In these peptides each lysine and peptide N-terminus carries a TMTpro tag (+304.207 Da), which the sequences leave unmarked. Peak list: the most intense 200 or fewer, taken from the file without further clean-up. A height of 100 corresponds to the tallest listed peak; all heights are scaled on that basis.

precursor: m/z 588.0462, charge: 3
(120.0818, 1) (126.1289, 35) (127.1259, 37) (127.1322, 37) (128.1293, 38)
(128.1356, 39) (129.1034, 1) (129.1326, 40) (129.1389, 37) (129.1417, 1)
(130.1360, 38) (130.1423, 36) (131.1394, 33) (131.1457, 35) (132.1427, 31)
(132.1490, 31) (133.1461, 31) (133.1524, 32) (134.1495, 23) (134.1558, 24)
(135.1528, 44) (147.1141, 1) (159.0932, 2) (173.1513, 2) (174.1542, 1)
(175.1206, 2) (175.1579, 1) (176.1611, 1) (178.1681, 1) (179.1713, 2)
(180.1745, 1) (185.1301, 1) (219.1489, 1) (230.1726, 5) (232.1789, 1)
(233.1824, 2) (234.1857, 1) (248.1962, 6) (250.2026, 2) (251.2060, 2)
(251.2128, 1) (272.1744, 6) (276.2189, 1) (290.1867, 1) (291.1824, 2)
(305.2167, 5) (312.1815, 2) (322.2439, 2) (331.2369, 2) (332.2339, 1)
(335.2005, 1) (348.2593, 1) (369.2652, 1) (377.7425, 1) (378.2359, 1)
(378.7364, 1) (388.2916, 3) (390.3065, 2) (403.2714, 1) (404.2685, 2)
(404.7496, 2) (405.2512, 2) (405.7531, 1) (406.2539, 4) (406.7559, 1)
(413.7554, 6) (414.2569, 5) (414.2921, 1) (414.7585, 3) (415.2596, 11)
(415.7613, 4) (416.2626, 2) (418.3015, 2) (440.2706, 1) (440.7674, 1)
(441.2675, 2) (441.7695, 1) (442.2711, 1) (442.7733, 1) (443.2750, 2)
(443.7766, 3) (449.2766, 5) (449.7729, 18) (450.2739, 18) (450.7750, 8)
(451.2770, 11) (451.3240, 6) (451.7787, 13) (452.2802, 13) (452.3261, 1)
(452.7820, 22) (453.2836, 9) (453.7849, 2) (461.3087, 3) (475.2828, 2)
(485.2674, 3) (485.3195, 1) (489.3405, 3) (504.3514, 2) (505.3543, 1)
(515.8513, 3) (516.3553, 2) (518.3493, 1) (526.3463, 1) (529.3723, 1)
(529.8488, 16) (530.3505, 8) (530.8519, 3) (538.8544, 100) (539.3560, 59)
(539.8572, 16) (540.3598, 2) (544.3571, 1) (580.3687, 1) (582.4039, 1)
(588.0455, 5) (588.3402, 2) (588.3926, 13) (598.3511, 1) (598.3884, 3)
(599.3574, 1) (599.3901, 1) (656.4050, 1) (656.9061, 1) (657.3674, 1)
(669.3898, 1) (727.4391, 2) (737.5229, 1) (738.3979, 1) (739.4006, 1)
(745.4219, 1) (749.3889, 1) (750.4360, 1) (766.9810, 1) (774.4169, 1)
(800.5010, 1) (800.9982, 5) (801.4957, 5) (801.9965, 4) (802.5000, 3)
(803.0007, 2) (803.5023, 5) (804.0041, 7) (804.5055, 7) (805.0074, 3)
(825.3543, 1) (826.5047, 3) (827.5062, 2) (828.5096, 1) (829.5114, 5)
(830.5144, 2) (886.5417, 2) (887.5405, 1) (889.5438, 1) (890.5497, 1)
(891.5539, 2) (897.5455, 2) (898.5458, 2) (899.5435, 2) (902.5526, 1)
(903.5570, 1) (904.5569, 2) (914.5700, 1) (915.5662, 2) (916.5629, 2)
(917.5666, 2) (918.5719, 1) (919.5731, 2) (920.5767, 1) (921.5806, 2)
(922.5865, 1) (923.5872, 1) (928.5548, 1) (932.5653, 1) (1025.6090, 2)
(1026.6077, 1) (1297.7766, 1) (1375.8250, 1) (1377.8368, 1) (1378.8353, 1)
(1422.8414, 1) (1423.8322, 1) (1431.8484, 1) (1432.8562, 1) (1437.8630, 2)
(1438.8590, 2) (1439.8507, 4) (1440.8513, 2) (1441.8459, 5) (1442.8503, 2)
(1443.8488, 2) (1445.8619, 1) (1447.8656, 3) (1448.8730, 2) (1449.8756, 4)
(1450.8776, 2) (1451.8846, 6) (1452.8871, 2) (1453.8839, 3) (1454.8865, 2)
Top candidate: KQGLFEK (strong)
Formula: C63[13C]21H139N13[15N]6O20 | Error: +11.2 ppm | Share of listed intensity explained: 51% | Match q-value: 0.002 | Taxon: Mus musculus | Neutral mass: 1761.117 Da
Explained peaks: [(135.1528, "tag reporter"), (129.1326, "tag reporter"), (128.1356, "tag reporter"), (128.1293, "tag reporter"), (130.1360, "tag reporter"), (129.1389, "tag reporter"), (127.1322, "tag reporter"), (127.1259, "tag reporter"), (130.1423, "tag reporter"), (131.1457, "tag reporter"), (126.1289, "tag reporter"), (131.1394, "tag reporter"), (133.1524, "tag reporter"), (132.1490, "tag reporter"), (133.1461, "tag reporter"), (132.1427, "tag reporter"), (134.1558, "tag reporter"), (134.1495, "tag reporter"), (451.3240, "y1"), (305.2167, "intact tag"), (449.2766, "y5^2"), (588.0455, "p^3"), (727.4391, "y3"), (897.5455, "y5"), (1025.6090, "y6"), (580.3687, "y2"), (369.2652, "b1^2"), (440.2706, "y5-H2O^2"), (120.0818, "imm(F)"), (656.4050, "b6^2"), (518.3493, "b4^2"), (656.9061, "b6^2 13C"), (129.1417, "tag reporter"), (737.5229, "b1"), (452.3261, "y1 13C"), (1026.6077, "y6 13C")]

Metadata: Sample: Mus musculus. The study examines how protein solubility changes in mouse neocortex during aging, profiling the insoluble proteome (insolubilome) as a readout of proteostasis. Neocortex tissue fractions from mice of different ages were labelled with 18-plex TMT, pooled and fractionated, so every run contains all conditions. Sample conditions: run type: fraction series; material: neocortex; fraction: basic pH fraction 30. Cleavage enzyme: trypsin. Instrument and fragmentation method: Orbitrap Exploris 480, HCD.